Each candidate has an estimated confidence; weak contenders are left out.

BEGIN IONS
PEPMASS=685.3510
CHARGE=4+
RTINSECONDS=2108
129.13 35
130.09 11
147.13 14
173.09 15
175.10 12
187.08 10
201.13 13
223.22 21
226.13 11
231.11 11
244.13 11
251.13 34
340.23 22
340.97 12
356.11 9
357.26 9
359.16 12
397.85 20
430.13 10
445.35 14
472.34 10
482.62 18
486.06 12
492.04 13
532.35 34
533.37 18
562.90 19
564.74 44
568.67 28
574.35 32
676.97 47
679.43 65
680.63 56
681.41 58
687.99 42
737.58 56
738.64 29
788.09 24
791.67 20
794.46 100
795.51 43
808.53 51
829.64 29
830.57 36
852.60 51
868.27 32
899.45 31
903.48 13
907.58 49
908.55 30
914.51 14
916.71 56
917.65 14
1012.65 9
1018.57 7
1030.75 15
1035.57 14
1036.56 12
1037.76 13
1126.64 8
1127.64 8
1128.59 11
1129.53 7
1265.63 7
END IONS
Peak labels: y1-H2O (129.13), y1 (147.13), a2 or y4++ (223.22), b2 (251.13), y6++ (340.23), y7++ (397.85), y4 (445.35), b13+++ (492.04), y5 (532.35), b15+++ (568.67), y6 (679.43), b12++ (687.99), b13++ (737.58), b14++ (788.09), y7 (794.46), y7 13C (795.51), b15++ (852.60), b8 (903.48), y8 (907.58), y8 13C (908.55), b16++ (916.71), y9-NH3 (1018.57), b18++ (1030.75), y9 (1035.57), y9 13C (1036.56), y18++ (1037.76), y11 (1265.63)
Suggested sequence: HLDGIEHTKEDVVTEQIDFSAARK [secure, 99%]
Modifications: none
Formula: C118H188N34O41
Precursor error: +2.8 ppm
Intensity explained: 52%
Protein: PALM2-AKAP2 fusion protein (Pakap, O54931)
Protein positions: 522-545
Observed mass: 2737.375 Da
Residues whose order the peaks leave open: H1-L2, D3-E6, H7-T8, K9-V12, A21-R23

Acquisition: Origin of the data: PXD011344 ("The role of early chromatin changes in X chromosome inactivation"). Species of origin: Mus musculus. Sample details: strain: TX1072 female embryonic stem cell line or derived clone; material: embryonic stem cell nuclear extract; extract: anti-FLAG immunoprecipitation, on-bead digest. The sample was digested using trypsin. Peptides were fragmented with HCD and the spectra were recorded on Orbitrap Fusion. Fragment m/z values are accurate only to about 0.5.